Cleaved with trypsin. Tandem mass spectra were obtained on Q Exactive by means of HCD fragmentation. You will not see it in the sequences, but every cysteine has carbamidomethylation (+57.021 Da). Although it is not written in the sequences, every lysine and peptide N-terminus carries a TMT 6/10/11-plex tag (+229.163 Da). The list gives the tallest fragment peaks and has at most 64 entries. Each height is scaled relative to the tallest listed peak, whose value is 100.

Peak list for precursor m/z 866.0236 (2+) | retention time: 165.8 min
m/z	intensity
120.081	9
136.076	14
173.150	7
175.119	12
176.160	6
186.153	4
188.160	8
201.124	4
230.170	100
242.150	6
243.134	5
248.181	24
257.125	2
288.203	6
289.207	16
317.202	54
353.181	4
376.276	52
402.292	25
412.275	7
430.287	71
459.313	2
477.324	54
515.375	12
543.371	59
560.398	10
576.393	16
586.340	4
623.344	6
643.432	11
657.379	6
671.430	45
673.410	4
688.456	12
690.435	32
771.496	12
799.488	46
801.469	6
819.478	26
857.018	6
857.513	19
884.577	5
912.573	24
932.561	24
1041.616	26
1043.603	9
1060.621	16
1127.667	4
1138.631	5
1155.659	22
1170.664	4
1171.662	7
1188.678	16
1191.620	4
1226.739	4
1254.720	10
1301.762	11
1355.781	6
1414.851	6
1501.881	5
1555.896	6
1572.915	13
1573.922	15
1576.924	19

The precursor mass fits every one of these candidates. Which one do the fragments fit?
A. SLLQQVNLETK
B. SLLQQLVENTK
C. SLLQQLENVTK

Pick C, SLLQQLENVTK.

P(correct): 0.99
Peak assignments: 201.124 int. VT; 230.170 cleaved tag; 242.150 int. LQ; 243.134 int. LE; 257.125 int. QQ; 289.207 a1; 317.202 b1; 376.276 y1; 402.292 a2; 412.275 b2-18; 430.287 b2; 459.313 y2-18; 477.324 y2; 515.375 a3; 543.371 b3; 576.393 y3; 643.432 a4; 671.430 b4; 673.410 y4-17; 690.435 y4; 771.496 a5; 799.488 b5; 801.469 y5-18; 819.478 y5; 857.018 prec-18^2+; 857.513 prec-17^2+; 884.577 a6; 912.573 b6; 932.561 y6; 1041.616 b7; 1043.603 y7-17; 1060.621 y7; 1127.667 a8; 1138.631 b8-17; 1155.659 b8; 1170.664 y8-18; 1171.662 y8-17; 1188.678 y8; 1226.739 a9; 1254.720 b9; 1301.762 y9; 1355.781 b10; 1414.851 y10